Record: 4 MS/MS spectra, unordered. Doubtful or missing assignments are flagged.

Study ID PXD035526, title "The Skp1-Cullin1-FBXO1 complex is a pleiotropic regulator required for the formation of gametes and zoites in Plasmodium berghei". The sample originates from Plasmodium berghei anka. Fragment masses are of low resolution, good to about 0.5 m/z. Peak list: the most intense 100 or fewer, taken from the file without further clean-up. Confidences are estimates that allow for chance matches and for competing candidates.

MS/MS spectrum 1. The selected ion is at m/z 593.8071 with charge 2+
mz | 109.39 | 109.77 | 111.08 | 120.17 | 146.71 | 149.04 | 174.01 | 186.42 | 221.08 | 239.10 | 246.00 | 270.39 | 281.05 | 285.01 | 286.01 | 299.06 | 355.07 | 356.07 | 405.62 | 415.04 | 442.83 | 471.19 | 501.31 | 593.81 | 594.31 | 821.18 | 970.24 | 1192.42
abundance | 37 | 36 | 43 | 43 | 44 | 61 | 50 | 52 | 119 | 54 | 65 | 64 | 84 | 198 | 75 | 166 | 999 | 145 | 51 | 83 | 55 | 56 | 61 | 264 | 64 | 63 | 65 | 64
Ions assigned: none
Candidates: no reliable match

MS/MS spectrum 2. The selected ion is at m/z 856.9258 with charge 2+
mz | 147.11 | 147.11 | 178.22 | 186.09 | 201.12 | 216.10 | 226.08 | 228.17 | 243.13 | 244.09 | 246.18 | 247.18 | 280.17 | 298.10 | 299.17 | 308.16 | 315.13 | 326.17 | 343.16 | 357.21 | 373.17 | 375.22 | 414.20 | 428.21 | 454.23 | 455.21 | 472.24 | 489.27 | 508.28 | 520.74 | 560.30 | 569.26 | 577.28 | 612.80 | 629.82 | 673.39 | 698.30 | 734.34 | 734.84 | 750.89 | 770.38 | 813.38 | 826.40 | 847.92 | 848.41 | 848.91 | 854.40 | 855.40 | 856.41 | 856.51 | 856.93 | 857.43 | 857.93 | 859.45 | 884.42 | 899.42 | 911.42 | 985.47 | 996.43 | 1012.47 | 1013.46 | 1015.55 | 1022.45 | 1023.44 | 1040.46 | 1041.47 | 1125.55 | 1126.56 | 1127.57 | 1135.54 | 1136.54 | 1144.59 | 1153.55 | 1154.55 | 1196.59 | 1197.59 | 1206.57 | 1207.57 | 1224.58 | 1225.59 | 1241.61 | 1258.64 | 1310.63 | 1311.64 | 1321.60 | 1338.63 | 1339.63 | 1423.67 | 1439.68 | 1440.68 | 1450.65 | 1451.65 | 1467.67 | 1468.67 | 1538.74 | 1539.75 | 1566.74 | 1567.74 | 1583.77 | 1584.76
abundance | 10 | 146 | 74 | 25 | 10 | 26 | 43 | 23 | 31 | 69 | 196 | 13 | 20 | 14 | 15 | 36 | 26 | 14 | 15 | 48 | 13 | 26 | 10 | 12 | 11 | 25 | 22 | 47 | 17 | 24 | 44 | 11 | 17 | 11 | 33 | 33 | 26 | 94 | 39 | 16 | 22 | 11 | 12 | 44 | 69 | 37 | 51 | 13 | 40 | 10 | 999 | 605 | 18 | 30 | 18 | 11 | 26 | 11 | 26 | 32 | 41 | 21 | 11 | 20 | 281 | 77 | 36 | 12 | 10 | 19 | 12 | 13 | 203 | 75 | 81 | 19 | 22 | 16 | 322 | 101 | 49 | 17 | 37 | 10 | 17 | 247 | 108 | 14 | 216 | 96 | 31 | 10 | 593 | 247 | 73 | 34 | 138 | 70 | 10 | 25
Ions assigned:
147.11 → y1
216.10 → a2
226.08 → b2-H2O
243.13 → y2-NH3
244.09 → b2
357.21 → b3
454.23 → b4-NH3
472.24 → y4-NH3
489.27 → y4
629.82 → y11-H3PO4++
734.84 → b13-H3PO4++
847.92 → parent-H2O++
996.43 → a8
1013.46 → b9-H3PO4
1126.56 → b10-H3PO4
1127.57 → b10-H3PO4 isotope
1144.59 → y10-H3PO4
1196.59 → a10
1206.57 → b10-H2O
1224.58 → b10
1241.61 → b11-H3PO4
1258.64 → y11-H3PO4
1321.60 → b11-H2O
1338.63 → y11-H2O
1538.74 → a13
1566.74 → b13
1584.76 → y13
Candidates:
1. KN(deam)INC(cam)LIS(ph)SLN(deam)NIK, probability 55%
2. KN(deam)INC(cam)LISS(ph)LN(deam)NIK, probability 20%
3. KN(deam)INC(cam)LIS(ph)SLNN(deam)IK, probability 15%
The site of the modification is ambiguous.

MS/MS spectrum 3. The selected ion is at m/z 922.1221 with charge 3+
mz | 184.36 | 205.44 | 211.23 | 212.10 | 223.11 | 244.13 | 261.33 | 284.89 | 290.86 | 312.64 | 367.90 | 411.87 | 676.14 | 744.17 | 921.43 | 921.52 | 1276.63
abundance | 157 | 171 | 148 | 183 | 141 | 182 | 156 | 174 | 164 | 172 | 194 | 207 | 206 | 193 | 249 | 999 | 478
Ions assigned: none
Candidates: unidentified

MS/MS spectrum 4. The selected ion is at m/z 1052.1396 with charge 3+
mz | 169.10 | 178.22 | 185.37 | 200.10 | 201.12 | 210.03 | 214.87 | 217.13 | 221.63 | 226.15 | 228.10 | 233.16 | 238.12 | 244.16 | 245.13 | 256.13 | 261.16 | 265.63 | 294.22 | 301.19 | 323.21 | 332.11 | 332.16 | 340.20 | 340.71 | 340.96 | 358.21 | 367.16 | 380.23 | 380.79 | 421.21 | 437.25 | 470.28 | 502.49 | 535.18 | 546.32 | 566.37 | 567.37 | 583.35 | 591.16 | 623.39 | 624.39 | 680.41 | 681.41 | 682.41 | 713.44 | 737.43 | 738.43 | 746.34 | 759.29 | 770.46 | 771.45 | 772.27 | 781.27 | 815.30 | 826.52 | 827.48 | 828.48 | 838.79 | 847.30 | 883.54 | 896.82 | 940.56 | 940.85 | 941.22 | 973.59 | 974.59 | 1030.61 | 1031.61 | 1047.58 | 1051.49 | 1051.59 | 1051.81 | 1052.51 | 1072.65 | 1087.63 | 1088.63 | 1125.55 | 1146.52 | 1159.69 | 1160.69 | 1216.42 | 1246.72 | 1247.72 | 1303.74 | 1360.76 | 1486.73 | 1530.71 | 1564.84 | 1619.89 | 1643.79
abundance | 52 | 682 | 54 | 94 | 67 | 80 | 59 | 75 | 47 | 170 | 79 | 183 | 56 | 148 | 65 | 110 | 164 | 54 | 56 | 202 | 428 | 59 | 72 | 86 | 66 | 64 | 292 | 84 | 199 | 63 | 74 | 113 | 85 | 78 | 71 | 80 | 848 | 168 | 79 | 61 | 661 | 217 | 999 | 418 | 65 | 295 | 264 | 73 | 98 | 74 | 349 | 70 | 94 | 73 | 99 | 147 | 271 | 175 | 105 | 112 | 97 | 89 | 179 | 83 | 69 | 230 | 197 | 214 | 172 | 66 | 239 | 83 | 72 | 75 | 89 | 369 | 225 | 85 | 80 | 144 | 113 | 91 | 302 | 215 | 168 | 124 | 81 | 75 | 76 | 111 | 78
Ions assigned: none
Candidates: no peptide assigned